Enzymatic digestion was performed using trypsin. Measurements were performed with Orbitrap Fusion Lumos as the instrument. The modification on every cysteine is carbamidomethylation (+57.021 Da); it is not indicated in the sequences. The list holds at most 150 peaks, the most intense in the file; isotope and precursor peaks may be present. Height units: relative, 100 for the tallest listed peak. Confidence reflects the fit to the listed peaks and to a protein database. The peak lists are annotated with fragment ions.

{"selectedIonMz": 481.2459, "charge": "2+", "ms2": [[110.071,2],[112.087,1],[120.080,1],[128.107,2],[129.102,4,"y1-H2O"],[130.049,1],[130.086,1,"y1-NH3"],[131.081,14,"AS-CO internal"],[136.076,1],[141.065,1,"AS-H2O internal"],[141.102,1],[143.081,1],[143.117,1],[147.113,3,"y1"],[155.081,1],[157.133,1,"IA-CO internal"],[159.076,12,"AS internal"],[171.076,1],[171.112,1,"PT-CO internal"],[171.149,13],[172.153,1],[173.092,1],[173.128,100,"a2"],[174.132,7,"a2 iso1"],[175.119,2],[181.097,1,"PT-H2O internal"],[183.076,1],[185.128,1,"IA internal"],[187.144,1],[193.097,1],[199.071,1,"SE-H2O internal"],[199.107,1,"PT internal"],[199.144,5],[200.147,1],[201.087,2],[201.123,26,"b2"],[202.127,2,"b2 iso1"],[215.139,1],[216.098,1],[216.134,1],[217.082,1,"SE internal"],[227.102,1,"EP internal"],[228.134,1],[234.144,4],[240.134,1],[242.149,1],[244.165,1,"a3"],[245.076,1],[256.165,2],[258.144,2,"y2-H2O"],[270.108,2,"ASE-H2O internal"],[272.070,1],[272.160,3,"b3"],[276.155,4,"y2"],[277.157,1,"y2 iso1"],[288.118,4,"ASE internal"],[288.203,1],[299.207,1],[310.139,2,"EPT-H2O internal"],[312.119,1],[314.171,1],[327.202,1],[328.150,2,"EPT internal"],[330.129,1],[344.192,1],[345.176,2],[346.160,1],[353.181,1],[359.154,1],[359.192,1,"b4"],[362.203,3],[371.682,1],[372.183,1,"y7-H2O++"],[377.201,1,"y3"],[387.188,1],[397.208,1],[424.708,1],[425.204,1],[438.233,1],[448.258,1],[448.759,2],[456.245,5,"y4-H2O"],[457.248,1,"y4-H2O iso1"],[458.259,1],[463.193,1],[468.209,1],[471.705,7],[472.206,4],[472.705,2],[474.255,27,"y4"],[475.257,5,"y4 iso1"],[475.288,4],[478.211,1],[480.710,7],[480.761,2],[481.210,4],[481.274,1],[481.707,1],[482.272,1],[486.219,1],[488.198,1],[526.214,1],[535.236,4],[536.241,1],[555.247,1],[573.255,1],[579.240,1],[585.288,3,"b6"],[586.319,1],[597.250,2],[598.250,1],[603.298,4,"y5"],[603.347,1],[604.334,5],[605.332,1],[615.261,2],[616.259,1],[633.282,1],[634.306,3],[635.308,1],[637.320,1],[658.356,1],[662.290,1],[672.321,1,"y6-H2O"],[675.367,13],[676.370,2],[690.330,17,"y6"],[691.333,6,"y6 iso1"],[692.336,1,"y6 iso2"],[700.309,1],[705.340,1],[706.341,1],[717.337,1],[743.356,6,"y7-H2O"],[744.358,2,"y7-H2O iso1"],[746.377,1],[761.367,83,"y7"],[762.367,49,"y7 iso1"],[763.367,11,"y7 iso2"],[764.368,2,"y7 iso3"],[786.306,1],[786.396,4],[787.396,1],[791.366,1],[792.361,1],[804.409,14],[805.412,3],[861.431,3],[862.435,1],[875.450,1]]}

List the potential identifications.
SIASEPTEK, near certain, 99%

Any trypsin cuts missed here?
No missed sites.

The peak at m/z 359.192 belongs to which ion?
The ion observed at m/z 359.192 is b4. It represents the first 4 residues (SIAS), charge 1+.

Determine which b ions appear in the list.
b2, b3, b4 and b6.